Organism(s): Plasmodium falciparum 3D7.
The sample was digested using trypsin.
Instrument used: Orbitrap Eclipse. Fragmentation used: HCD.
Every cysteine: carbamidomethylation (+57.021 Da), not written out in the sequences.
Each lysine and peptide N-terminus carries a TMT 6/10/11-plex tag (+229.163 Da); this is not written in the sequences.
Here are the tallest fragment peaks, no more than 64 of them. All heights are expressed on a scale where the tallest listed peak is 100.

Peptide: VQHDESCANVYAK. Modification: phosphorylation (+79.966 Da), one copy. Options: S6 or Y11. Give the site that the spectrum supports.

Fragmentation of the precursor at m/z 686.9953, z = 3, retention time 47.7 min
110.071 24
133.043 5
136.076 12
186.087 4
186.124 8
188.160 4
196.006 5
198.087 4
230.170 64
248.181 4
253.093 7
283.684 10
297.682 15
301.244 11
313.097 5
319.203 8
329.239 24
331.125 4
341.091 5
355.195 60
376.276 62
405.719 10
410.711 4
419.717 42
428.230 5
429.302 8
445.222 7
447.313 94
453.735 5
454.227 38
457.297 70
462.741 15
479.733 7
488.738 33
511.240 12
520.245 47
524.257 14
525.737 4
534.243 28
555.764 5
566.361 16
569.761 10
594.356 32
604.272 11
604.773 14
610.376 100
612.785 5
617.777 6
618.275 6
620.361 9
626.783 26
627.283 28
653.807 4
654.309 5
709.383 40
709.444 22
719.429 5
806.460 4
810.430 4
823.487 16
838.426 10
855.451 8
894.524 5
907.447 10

Take y3 at 610.376, y4 at 709.444 and y5 at 823.487: this evidence fits S6 and not Y11. site: S6 | peptide: VQHDES[+79.9663]CANVYAK.

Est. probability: 99%
Fragment annotation: 376.28 (y1) | 447.31 (y2) | 610.38 (y3) | 709.44 (y4) | 823.49 (y5) | 894.52 (y6) | 329.24 (b1) | 457.30 (b2) | 594.36 (b3) | 297.68 (b3^2) | 709.38 (b4) | 355.20 (b4^2) | 838.43 (b5) | 419.72 (b5^2) | 806.46 (y5-NH3) | 410.71 (b5-H2O^2) | 907.45 (b6-H3PO4) | 454.23 (b6-H3PO4^2) | 534.24 (b7-H3PO4^2) | 569.76 (b8-H3PO4^2) | 626.78 (b9-H3PO4^2) | 301.24 (a1) | 429.30 (a2) | 566.36 (a3) | 810.43 (a5) | 186.09 (AN internal) | 253.09 (HD internal) | 110.07 (immonium H) | 133.04 (immonium C(cam)) | 136.08 (immonium Y) | 230.17 (cleaved tag) | 627.28 (b9-H3PO4^2 M+1)